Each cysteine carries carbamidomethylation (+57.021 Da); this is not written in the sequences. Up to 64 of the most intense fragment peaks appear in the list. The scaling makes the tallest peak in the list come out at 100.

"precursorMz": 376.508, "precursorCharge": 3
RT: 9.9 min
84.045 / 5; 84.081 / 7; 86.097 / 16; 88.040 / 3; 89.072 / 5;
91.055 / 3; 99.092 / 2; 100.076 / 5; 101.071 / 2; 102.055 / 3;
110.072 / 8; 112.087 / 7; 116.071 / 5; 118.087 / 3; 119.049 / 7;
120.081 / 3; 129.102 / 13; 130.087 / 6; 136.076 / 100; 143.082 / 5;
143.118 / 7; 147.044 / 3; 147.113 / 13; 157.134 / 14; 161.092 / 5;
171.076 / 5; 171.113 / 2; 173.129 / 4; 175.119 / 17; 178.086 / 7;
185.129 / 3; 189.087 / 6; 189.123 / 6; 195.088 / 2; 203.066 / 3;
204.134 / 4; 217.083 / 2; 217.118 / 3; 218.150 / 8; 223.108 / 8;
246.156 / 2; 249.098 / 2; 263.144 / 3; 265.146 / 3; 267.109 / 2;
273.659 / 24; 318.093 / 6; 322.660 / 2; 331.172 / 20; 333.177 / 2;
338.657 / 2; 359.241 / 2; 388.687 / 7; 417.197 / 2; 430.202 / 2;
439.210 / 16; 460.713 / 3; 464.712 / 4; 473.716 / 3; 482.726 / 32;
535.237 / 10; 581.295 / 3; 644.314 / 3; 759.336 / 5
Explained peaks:
175.119 → y1
273.659 → y4^2+
331.172 → y5^2+
388.687 → y6^2+
439.210 → y7^2+
482.726 → y8^2+
265.146 → y4-NH3^2+
644.314 → y5-NH3
322.660 → y5-NH3^2+
759.336 → y6-NH3
430.202 → y7-H2O^2+
473.716 → y8-H2O^2+
223.108 → a2
161.092 → int ST-CO
171.076 → int ST-H2O
189.087 → int ST
217.083 → int TD
88.040 → Imm-D
112.087 → Imm-R-NH3
136.076 → Imm-Y
Putative IDs:
#1 YSTDDNTRR [0.99]
Modifications: none | Elemental formula: C44H70N16O19 | Explained intensity: 55% | Backbone bonds with an ion: 6 of 8 | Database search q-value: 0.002 | Source protein: Peptidase_M13_N domain-containing protein (nep-17, O45569) | Residues: 1096-1104 | Neutral mass: 1126.502 Da | Order taken from the database: N6-R8

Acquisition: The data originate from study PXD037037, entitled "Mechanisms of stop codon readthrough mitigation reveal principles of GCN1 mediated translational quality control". The study covers Caenorhabditis elegans and Homo sapiens. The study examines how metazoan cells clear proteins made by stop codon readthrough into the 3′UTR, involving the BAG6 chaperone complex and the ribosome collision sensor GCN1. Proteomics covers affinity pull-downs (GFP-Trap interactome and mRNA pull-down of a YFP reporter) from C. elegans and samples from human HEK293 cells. Protease for the digest: trypsin. The fragmentation method was HCD, and the measurements were made on Q Exactive HF.